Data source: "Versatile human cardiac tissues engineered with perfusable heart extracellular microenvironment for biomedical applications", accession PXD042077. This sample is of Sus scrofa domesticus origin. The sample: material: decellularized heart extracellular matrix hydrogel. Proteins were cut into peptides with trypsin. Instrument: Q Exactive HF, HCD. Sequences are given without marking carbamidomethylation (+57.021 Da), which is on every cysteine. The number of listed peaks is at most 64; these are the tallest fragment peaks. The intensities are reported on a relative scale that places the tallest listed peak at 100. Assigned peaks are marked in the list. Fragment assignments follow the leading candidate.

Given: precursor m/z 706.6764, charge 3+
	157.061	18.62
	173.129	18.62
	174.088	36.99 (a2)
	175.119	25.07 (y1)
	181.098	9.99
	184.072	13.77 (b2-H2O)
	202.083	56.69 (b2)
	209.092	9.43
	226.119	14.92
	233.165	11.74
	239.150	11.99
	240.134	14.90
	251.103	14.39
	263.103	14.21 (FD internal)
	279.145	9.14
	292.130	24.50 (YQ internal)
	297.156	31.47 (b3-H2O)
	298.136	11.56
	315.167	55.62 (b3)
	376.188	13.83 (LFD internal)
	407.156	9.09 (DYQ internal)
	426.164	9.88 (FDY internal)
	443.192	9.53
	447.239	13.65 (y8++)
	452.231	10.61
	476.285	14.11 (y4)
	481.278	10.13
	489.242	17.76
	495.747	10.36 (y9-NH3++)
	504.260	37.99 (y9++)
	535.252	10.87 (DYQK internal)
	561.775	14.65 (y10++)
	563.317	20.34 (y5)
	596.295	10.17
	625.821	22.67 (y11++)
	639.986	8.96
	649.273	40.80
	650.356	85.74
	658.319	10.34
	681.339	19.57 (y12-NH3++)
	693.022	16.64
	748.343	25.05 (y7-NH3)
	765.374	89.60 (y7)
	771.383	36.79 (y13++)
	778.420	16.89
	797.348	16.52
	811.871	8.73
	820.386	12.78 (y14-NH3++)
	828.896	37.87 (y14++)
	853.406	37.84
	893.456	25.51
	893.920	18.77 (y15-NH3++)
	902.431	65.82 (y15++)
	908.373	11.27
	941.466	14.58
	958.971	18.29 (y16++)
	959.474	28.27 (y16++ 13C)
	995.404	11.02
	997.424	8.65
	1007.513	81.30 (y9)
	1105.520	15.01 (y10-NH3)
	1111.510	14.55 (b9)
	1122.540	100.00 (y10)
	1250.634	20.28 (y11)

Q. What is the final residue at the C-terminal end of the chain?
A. Arginine [R].

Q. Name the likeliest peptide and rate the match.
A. NSLFDYQKN(deam)NKDSSTLSR
Estimated confidence: 98%

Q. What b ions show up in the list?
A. b2, b3 and b9.

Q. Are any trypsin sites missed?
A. Cleavage was missed after K8 and K11, for a total of 2.

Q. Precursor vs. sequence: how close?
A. The calculated m/z equals 706.6748; accordingly, the error equals +2.3 ppm.